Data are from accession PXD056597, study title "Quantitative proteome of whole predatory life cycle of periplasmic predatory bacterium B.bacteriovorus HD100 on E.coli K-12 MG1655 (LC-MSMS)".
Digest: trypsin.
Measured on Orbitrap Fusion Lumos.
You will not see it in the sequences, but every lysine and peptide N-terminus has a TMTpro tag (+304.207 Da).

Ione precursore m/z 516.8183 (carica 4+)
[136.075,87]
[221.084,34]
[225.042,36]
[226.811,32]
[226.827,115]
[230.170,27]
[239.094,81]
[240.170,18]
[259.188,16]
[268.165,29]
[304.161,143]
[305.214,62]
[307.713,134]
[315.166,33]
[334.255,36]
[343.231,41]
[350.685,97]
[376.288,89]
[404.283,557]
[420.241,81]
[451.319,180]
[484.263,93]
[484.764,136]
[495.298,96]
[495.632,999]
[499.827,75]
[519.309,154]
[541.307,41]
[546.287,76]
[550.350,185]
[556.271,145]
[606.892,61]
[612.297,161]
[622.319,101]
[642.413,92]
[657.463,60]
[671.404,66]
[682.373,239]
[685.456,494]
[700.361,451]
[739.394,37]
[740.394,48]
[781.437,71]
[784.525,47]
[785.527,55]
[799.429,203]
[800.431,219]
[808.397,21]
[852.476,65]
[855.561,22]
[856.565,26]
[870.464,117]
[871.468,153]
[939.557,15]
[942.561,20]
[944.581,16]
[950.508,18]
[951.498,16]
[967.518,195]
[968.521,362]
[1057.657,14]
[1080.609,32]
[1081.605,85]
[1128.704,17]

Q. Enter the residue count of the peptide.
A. Residue count: 10.

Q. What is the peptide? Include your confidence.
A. {"DVYVAITDKK": "secure"}

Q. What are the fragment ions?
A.
682.373 b_3
550.350 y_4(2+)
451.319 y_1
519.309 b_2
642.413 y_6(2+)
136.075 immonium Y
420.241 b_1
499.827 y_3(2+)
781.437 b_4
852.476 b_5
305.214 tag ion
606.892 y_5(2+)

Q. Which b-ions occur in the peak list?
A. b1, b2, b3, b4 and b5.